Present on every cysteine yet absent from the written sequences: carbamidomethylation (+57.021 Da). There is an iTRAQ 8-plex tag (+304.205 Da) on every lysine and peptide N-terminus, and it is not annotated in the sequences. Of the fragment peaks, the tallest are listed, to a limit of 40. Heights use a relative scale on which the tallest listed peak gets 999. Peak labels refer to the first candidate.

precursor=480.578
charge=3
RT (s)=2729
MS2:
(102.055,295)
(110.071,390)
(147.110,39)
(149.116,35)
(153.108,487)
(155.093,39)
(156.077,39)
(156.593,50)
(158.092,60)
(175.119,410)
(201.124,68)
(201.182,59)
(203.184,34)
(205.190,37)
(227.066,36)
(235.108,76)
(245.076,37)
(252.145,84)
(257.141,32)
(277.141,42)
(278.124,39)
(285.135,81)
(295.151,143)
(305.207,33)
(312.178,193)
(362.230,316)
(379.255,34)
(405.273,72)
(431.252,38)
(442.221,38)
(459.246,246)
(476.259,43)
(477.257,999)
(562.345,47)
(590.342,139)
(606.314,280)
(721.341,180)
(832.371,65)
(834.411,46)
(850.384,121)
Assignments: 102.06 -> imm. E, 110.07 -> imm. H, 156.59 -> y2^2, 158.09 -> y1-NH3, 175.12 -> y1, 227.07 -> int(ED-H2O), 245.08 -> int(ED), 257.14 -> int(FH-CO), 285.14 -> int(FH), 295.15 -> y2-NH3, 312.18 -> y2, 362.23 -> b1, 442.22 -> y3-NH3, 459.25 -> y3, 477.26 -> b2, 562.35 -> a3, 590.34 -> b3, 606.31 -> y4, 721.34 -> y5, 832.37 -> y6-H2O, 834.41 -> b5, 850.38 -> y6
Candidates, best first:
1. GN[Deamidated]LEDFFHR, 0.99
Mods: deamidation on N2; Chemical formula: C58[13C]7H94N17[15N]O19; Backbone bonds with an ion: 8 of 8; Observed mass: 1438.712 Da; Residues whose order the peaks leave open: none

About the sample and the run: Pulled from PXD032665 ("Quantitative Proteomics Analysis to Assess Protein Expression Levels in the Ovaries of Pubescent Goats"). Organism(s): Capra hircus. The sample: strain: Anhui white goat; material: ovary; itraq mix: prepubertal and pubertal ovaries. The protease used was trypsin. Which instrument? Q Exactive HF.